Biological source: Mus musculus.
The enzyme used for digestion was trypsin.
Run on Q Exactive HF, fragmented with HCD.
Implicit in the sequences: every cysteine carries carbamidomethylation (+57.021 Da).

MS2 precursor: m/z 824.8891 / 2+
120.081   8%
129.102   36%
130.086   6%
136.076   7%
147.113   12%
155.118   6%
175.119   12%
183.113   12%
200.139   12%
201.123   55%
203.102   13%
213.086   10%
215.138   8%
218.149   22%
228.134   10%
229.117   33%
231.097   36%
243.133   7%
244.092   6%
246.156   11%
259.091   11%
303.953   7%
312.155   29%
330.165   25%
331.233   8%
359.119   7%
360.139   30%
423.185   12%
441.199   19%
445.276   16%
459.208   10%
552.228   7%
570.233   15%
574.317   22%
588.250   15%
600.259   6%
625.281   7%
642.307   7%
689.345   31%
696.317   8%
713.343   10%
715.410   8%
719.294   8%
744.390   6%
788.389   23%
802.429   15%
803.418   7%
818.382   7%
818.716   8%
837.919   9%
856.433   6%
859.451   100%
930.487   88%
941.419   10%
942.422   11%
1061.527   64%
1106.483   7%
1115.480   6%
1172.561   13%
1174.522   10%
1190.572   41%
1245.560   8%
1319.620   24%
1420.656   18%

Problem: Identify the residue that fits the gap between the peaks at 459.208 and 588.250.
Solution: A residue mass of 129.043, that of glutamate (E), matches the observed gap of 129.042.

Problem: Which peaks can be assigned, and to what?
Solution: 147.113 y1 +K | 218.149 y2 +A | 331.233 y3 +I | 445.276 y4 +N | 574.317 y5 +E | 689.345 y6 +D | 802.429 y7 +L | 859.451 y8 +G | 930.487 y9 +A | 1061.527 y10 +M | 1190.572 y11 +E | 1319.620 y12 +E | 1420.656 y13 +T | 229.117 b2 +N(deam)L | 330.165 b3 +T | 459.208 b4 +E | 588.250 b5 +E | 719.294 b6 +M | 129.102 y1-H2O | 130.086 y1-NH3 | 200.139 y2-H2O | 1172.561 y11-H2O | 312.155 b3-H2O | 441.199 b4-H2O | 942.422 b9-H2O | 201.123 a2 | 203.102 int TE-CO | 213.086 int TE-H2O | 215.138 int LT | 228.134 int NI | 231.097 int TE | 244.092 int EN | 259.091 int EE | 359.119 int DEN | 360.139 int TEE

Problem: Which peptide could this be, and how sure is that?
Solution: N(deam)LTEEMAGLDENIAK
Assignment confidence: 99%